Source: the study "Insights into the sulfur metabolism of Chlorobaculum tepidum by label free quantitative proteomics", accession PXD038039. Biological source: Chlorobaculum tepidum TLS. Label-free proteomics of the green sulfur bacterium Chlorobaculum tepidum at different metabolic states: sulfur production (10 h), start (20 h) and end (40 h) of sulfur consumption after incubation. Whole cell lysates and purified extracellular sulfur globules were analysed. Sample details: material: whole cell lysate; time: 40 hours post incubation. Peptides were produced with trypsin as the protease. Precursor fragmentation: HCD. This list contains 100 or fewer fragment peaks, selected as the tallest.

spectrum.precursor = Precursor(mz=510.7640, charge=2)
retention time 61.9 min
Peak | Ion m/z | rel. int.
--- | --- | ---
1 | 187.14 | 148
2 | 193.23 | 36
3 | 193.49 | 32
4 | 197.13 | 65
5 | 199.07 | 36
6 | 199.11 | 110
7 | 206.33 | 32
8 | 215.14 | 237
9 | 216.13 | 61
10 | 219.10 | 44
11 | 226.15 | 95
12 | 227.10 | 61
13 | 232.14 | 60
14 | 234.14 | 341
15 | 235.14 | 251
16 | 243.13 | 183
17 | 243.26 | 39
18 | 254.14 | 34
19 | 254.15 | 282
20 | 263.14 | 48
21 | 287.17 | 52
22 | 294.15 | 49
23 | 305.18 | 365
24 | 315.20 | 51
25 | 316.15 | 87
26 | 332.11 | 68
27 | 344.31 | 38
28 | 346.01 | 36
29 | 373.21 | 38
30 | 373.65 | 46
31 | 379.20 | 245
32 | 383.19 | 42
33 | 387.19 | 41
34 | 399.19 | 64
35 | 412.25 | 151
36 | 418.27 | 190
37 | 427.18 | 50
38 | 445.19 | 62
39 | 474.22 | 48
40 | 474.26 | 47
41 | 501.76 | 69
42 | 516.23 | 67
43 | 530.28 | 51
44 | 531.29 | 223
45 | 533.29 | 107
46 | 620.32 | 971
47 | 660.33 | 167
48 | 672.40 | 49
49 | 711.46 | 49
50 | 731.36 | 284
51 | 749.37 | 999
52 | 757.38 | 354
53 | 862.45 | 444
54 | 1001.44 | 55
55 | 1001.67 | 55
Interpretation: GTLESDIASK
Posterior probability: 99%
Mods: none | Formula: C42H73N11O18 | Bonds covered: 7 of 9 | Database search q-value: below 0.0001 | Protein match: ATP synthase subunit alpha (atpA, Q8KAW8) | Location: 499-508 | Measured neutral mass: 1019.513 Da
Assignments:
234.14,y2
305.18,y3
418.27,y4
533.29,y5
620.32,y6
749.37,y7
862.45,y8
216.13,y2-H2O
287.17,y3-H2O
731.36,y7-H2O
254.15,b3-H2O
383.19,b4-H2O
501.76,prec-H2O^2
187.14,internal-TL-CO
197.13,internal-TL-H2O
215.14,internal-TL
243.13,internal-LE
316.15,internal-SDI
332.11,internal-ESD
387.19,internal-SDIA
445.19,internal-LESD